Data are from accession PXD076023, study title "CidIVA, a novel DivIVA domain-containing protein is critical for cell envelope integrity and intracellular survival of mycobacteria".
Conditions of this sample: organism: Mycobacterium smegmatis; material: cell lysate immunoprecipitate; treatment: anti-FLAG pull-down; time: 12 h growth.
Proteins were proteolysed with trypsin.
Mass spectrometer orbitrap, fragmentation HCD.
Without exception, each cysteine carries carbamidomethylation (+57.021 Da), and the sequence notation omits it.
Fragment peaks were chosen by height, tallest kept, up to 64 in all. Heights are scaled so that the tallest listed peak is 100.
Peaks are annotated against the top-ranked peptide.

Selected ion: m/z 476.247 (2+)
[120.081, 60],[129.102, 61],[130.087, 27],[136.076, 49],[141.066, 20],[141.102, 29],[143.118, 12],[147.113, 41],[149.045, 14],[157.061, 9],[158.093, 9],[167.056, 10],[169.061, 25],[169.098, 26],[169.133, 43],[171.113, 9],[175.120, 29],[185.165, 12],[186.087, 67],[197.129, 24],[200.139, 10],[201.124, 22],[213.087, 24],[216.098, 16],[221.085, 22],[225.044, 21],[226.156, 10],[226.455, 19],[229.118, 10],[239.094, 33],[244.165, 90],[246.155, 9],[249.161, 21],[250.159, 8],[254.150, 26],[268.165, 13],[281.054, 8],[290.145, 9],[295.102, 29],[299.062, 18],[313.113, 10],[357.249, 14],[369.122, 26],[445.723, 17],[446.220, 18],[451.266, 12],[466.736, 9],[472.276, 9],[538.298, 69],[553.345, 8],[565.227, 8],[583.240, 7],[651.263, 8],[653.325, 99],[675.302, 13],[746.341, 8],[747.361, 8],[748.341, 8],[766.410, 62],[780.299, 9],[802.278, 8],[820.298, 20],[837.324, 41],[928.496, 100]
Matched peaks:
175.120  y1
451.266  y3
538.298  y4
653.325  y5
766.410  y6
186.087  b2
169.061  b2-NH3
158.093  a2
136.076  Y immonium
Possible sequences: {"ANIDSYLR": "99%"}
PTMs: none; Molecular formula: C41H66N12O14; Precursor neutral mass: 950.479 Da; Order not fixed by the main ion series: A1-N2, Y6-L7